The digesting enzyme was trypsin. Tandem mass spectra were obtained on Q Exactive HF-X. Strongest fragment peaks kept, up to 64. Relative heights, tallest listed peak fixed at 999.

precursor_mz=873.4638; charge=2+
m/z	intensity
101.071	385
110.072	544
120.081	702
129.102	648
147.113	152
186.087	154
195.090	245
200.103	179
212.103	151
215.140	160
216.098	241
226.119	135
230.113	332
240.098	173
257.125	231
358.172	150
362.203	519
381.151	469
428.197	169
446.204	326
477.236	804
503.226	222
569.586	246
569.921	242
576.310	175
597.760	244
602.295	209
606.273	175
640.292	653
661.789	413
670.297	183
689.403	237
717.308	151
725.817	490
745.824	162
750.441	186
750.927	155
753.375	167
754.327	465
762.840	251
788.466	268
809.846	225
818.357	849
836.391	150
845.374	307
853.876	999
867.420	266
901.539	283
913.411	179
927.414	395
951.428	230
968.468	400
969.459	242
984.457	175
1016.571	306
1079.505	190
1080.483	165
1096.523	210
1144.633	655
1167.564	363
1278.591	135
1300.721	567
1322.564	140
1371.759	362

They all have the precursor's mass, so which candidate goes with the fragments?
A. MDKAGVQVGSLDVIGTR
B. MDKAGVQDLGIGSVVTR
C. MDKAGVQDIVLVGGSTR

Answer: C, MDKAGVQDIVLVGGSTR.

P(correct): 99%
What each peak is: 477.24 [y5] | 1144.63 [y11] | 1300.72 [y13] | 101.07 [imm(Q)] | 1371.76 [y14] | 446.20 [b4] | 845.37 [b8] | 1016.57 [y10] | 901.54 [y9] | 788.47 [y8] | 689.40 [y7] | 503.23 [b5] | 602.30 [b6] | 750.44 [y15++] | 576.31 [y6] | 428.20 [b4-H2O]